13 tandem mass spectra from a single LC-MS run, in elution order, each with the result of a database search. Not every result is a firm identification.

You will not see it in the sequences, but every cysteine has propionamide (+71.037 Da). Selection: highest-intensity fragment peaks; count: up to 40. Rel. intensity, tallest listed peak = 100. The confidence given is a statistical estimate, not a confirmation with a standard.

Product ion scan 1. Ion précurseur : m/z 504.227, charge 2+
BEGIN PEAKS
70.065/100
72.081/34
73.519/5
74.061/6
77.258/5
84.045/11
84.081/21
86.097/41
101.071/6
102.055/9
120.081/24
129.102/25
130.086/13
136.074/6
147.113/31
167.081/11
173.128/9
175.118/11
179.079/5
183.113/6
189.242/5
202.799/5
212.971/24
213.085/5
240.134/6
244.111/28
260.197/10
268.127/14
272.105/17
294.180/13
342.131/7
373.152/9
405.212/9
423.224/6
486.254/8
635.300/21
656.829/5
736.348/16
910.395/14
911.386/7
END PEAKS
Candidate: PCTPDEFK (99%)
Share of listed intensity explained: 63%
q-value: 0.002
Matched peaks: 70.07 P immonium | 74.06 T immonium | 84.05 E-H2O immonium | 84.08 K-NH3 immonium | 102.06 E immonium | 120.08 F immonium | 129.10 y1-H2O | 130.09 y1-NH3 | 147.11 y1 | 213.09 int PD | 244.11 a2 | 272.11 b2 | 294.18 y2 | 342.13 int PDE | 373.15 b3 | 405.21 y3-H2O | 423.22 y3 | 635.30 y5 | 736.35 y6 | 910.40 y7

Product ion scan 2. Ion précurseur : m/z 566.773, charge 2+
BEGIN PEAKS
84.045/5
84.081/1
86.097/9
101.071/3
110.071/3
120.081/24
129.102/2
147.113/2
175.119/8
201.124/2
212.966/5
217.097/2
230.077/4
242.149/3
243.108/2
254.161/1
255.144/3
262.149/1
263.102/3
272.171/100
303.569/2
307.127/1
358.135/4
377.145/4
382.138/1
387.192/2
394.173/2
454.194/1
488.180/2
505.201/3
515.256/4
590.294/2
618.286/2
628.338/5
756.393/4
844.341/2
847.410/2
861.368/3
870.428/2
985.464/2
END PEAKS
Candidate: FN(deam)NQLQDPR (99%)
Share of listed intensity explained: 88%
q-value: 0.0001
Matched peaks: 84.05 Q-NH3 immonium | 86.10 L/I immonium | 101.07 Q immonium | 120.08 F immonium | 175.12 y1 | 230.08 int N(deam)N | 242.15 int QL | 243.11 int NQ | 254.16 y2-H2O | 255.14 y2-NH3 | 263.10 b2 | 272.17 y2 | 358.14 int N(deam)NQ | 377.15 b3 | 387.19 y3 | 488.18 b4-NH3 | 505.20 b4 | 515.26 y4 | 590.29 a5 | 618.29 b5 | 628.34 y5 | 756.39 y6 | 844.34 b7-NH3 | 861.37 b7 | 870.43 y7 | 985.46 y8

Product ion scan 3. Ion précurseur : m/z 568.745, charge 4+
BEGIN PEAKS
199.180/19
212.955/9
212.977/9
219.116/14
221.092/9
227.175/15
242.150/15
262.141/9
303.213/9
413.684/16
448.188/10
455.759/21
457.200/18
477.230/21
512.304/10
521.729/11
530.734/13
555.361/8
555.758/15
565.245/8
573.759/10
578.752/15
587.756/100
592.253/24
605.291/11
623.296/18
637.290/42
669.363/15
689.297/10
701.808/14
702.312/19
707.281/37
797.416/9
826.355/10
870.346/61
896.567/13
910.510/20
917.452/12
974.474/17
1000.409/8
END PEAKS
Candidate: RM(ox)VNN(deam)GHSFNVEYDDSQDK (85%); else RM(ox)VN(deam)NGHSFNVEYDDSQDK (10%)
Share of listed intensity explained: 58%
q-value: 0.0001
Matched peaks (best match): 262.14 y2 | 413.68 b7 2+ | 457.20 b8 2+ | 477.23 y4 | 521.73 b9-H2O 2+ | 530.73 b9 2+ | 578.75 b10-H2O 2+ | 587.76 b10 2+ | 592.25 y5 | 637.29 b11 2+ | 689.30 b6 | 701.81 b12 2+ | 702.31 b12 2+ isotope | 707.28 y6 | 826.36 b7 | 870.35 y7

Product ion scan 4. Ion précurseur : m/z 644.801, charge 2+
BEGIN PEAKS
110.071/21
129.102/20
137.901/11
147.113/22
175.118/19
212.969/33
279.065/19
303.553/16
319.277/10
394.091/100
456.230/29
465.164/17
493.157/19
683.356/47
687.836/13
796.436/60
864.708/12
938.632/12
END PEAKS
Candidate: M(diox)DDVINISGHR (90%)
Share of listed intensity explained: 69%
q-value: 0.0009
Matched peaks: 110.07 H immonium | 175.12 y1 | 279.07 b2 | 394.09 b3 | 456.23 y4 | 465.16 a4 | 493.16 b4 | 683.36 y6 | 796.44 y7

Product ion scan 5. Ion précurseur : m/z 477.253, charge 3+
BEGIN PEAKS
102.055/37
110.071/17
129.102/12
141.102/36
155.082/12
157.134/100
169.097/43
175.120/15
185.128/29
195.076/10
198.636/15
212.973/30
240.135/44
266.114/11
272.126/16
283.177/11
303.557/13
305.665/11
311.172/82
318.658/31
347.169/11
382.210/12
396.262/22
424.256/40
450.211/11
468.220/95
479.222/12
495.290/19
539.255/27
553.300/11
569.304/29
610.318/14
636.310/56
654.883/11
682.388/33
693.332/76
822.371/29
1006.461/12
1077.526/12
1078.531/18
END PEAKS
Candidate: not identified

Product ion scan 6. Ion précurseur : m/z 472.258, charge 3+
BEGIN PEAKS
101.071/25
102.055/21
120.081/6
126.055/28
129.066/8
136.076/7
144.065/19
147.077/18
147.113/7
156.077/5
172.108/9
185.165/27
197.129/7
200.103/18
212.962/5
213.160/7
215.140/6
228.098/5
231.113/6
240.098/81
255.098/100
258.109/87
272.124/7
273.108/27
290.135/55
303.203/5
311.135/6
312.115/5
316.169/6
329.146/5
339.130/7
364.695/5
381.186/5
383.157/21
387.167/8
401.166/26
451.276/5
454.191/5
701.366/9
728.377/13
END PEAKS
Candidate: LVQFQAPHLAGPH (70%); else other (30%)
Matched peaks: 101.07 Q immonium | 120.08 F immonium | 156.08 y1 | 185.17 a2 | 213.16 b2 | 316.17 y6 2+ | 364.70 y7 2+ | 381.19 y4 | 728.38 y7

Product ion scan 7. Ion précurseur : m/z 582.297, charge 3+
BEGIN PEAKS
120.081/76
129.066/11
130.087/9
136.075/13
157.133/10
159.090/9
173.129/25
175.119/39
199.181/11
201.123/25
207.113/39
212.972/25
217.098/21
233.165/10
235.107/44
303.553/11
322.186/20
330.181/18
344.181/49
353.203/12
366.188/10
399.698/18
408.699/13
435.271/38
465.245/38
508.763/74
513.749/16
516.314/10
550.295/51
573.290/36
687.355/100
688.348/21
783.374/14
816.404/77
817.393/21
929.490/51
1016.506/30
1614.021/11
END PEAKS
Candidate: LQR(me)M(ox)QELQEAQNAR (15%); else LQRM(ox)QE(me)LQEAQNAR (10%); else other (75%)
Matched peaks (best match): 175.12 y1 | 344.18 b5 2+ | 399.70 b6-H2O 2+ | 408.70 b6 2+ | 465.25 b7 2+ | 687.36 b5 | 688.35 y6 | 816.40 b6 | 929.49 b7

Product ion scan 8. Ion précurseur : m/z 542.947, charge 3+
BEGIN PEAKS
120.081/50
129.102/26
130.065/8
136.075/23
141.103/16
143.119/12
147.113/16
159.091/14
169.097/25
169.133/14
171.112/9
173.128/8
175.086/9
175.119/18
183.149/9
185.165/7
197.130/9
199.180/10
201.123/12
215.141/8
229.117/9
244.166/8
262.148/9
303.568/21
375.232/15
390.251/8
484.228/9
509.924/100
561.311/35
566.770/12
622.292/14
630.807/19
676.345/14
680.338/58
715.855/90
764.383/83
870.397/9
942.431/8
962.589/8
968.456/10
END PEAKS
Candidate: VPAVQSLSFDWISR with a sodium ion in place of a proton (+21.982 Da) (unlocalised) (90%)
Matched peaks: 120.08 F immonium | 141.10 int PA-CO | 143.12 int AV-CO | 159.09 W immonium | 169.10 int PA | 169.13 a2 | 171.11 int AV | 173.13 int SL-CO | 175.12 y1 | 197.13 b2 | 201.12 int SL | 262.15 y2 | 375.23 y3 | 509.92 y13 3+ | 561.31 y4 | 566.77 y9 2+ | 622.29 y10-NH3 2+ | 630.81 y10 2+ | 680.34 y11 2+ | 715.86 y12 2+ | 764.38 y13 2+

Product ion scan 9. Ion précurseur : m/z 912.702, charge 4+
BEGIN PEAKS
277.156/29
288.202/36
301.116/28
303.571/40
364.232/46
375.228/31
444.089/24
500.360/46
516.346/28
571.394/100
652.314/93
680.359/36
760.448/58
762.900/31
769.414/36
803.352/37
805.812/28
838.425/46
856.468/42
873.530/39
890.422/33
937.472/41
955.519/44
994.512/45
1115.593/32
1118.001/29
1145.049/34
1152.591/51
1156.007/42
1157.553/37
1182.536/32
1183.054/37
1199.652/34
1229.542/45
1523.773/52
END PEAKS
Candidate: LLHLYESVSQLN(deam)STDFHSDTPFSDNDLAVLLR (70%); else LLHLYESVSQLNSTDFHSDTPFSDNDLAVLLR at M+1 (15%); else other (15%)
Matched peaks (best match): 288.20 y2 | 364.23 b3 | 500.36 y4 | 571.39 y5 | 680.36 y12 2+ | 769.41 b6 | 838.43 b7-H2O | 856.47 b7 | 955.52 b8 | 1115.59 y10 | 1145.05 b20 2+ | 1152.59 b10-H2O | 1183.05 y21 2+

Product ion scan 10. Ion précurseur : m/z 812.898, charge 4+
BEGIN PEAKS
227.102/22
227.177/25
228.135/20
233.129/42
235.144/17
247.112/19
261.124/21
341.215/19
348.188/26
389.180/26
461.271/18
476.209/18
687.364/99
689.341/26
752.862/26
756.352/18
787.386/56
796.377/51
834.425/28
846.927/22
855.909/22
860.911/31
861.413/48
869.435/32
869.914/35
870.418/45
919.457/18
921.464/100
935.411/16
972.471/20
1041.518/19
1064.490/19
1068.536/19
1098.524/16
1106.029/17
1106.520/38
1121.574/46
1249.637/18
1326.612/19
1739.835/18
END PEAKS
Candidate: FNVLHWHIVDDQSFPYQSISFPELSNK at M+1 (25%); else FN(deam)VLHWHIVDDQSFPYQSISFPELSNK (25%); else FNVLHWHIVDDQSFPYQ(deam)SISFPELSNK (10%); else other (40%)
Matched peaks (best match): 227.10 int PE | 233.13 int PY-CO | 261.12 int PY | 348.19 y3 | 389.18 int PYQ | 461.27 y4 | 476.21 int PYQS | 687.36 y6 | 752.86 b12 2+ | 787.39 b13-H2O 2+ | 796.38 b13 2+ | 834.43 y7 | 860.91 b14-H2O 2+ | 861.41 b14-NH3 2+ | 869.91 b14 2+ | 870.42 b14 2+ isotope | 921.46 y8 | 1098.52 b18-H2O 2+ | 1121.57 y10 | 1249.64 y11

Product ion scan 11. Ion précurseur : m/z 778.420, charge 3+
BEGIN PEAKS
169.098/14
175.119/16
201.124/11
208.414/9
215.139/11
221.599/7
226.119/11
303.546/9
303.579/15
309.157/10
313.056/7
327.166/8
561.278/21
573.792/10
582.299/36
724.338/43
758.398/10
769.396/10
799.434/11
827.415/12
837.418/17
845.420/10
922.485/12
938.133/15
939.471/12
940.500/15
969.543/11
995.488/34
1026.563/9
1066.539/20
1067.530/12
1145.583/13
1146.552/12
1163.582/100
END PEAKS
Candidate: LSLTLDDSLLVPAGTLYGWE(me)R (85%); else other (15%)
Share of listed intensity explained: 74%
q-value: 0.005
Matched peaks: 169.10 int PA | 175.12 y1 | 201.12 b2 | 215.14 int LT | 226.12 int PAG | 327.17 int PAGT | 561.28 y4 | 573.79 y10-NH3 2+ | 582.30 y10 2+ | 724.34 y5 | 758.40 b7 | 827.42 b8-H2O | 837.42 y6 | 845.42 b8 | 940.50 b9-H2O | 995.49 y8 | 1066.54 y9 | 1145.58 y10-H2O | 1146.55 y10-NH3 | 1163.58 y10

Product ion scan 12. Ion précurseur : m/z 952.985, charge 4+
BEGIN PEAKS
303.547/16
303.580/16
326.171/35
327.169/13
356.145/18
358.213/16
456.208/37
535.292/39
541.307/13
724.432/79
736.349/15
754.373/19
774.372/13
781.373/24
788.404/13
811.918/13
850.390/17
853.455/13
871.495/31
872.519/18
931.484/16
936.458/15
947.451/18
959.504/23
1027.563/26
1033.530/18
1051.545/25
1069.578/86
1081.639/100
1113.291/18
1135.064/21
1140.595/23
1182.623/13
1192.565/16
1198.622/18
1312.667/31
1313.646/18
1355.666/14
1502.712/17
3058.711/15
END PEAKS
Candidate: DHTVTLSPSLFNPEEFMPLDPTQEPIFPPELLR at M+2 (85%); else other (15%)
Share of listed intensity explained: 47%
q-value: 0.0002
Matched peaks: 326.17 int PLD | 356.15 int PEE | 358.21 int PIF | 456.21 int PTQE | 724.43 y6 | 736.35 b7-H2O | 754.37 b7 | 871.50 y7 | 1033.53 b10-H2O | 1051.55 b10 | 1081.64 y9 | 1135.06 y19 2+ | 1198.62 b11 | 1312.67 b12

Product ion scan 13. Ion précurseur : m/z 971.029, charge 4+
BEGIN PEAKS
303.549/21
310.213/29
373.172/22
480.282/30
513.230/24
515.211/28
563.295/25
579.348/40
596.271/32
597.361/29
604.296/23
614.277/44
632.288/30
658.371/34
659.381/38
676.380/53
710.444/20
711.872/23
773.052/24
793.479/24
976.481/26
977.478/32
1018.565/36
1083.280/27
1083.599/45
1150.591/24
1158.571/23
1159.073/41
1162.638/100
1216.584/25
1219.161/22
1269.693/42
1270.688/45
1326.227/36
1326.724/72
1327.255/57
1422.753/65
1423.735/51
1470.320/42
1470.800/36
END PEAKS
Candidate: TSATDGVPVISTVITLPHVIVENIPLHVNADLPSFGR at M+2 (90%)
Share of listed intensity explained: 53%
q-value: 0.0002
Matched peaks: 310.21 int PVI | 373.17 int TDGV | 515.21 b6-H2O | 563.30 y5 | 597.36 int PVISTV | 604.30 a7 | 614.28 b7-H2O | 632.29 b7 | 658.37 y6-H2O | 676.38 y6 | 711.87 y13 2+ | 976.48 y9 | 977.48 y9 isotope | 1083.28 y30 3+ | 1162.64 y21 2+ | 1219.16 y22 2+ | 1269.69 y23 2+ | 1326.23 y24 2+ | 1326.72 y24 2+ isotope | 1422.75 y13

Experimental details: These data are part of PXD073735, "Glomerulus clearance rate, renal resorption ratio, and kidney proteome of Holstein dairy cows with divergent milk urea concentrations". Origin (species): Bos taurus. Sample conditions: strain: German Holstein; material: kidney cortex and medulla; medium: total mixed ration, 15% crude protein. The digest was prepared with trypsin. What were the spectra measured on? Q Exactive HF.